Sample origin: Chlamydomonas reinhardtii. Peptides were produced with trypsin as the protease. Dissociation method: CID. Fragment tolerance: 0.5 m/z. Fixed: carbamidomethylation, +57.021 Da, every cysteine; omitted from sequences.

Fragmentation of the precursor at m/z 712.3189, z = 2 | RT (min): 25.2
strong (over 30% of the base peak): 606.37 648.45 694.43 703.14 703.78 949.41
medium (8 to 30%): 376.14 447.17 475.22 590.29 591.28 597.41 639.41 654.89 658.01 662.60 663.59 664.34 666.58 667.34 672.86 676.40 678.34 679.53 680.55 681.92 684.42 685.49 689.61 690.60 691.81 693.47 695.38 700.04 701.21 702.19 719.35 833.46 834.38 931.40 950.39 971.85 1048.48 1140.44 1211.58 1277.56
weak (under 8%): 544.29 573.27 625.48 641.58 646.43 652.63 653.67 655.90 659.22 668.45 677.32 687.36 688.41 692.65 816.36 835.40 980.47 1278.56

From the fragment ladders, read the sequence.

Precursor: m/z 712.3189; charge: 2+; neutral mass: 1422.623 Da.

Stepping through the y ions from the C-terminus, beginning from water plus a proton (19.018):
y? 591.28: +572.26 = a gap, left open
y? 719.35: +128.07 = K/Q
y? 834.38: +115.03 = D
y? 949.41: +115.03 = D
y? 1048.48: +99.07 = V
y? 1211.58: +163.10 = Y
Last y -> MH+ (whole peptide): 212.05 = a gap that fits D + P, or L/I + V (order open)

Series: b; read from: N-terminus; start: a proton (1.007):
b? 376.14: +375.13 = a gap, left open
b? 475.22: +99.08 = V
b? 590.29: +115.07 = D
b? 833.46: +243.17 = a gap that fits D + K/Q, or E + N, or G + W, or R + S (order open)
b? 980.47: +147.01 = F
b? 1140.44: +159.97 = C(+57.02)
b? 1277.56: +137.12 = H
Delta mass, final b ion to full peptide (MH+ minus water): 128.06 = K/Q

That gives <gap 212.05>YVDD(K/Q)FCH(K/Q); these steps do not settle the rest.

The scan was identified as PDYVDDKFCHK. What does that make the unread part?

The gap of 212.05 is PD, calculated 212.080.
Peptide mass: 1422.624 Da (calculated).

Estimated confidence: 99%
Fragment assignments:
* 376.14 = b3
* 447.17 = a4
* 475.22 = b4
* 573.27 = y4-H2O
* 590.29 = b5
* 591.28 = y4
* 606.37 = y9²⁺
* 639.41 = b10²⁺
* 687.36 = b6-H2O
* 703.14 = parent-H2O²⁺
* 719.35 = y5
* 833.46 = b7
* 834.38 = y6
* 835.40 = y6 M+1
* 931.40 = y7-H2O
* 949.41 = y7
* 950.39 = y7 M+1
* 980.47 = b8
* 1048.48 = y8
* 1140.44 = b9
* 1211.58 = y9
* 1277.56 = b10
* 1278.56 = b10 M+1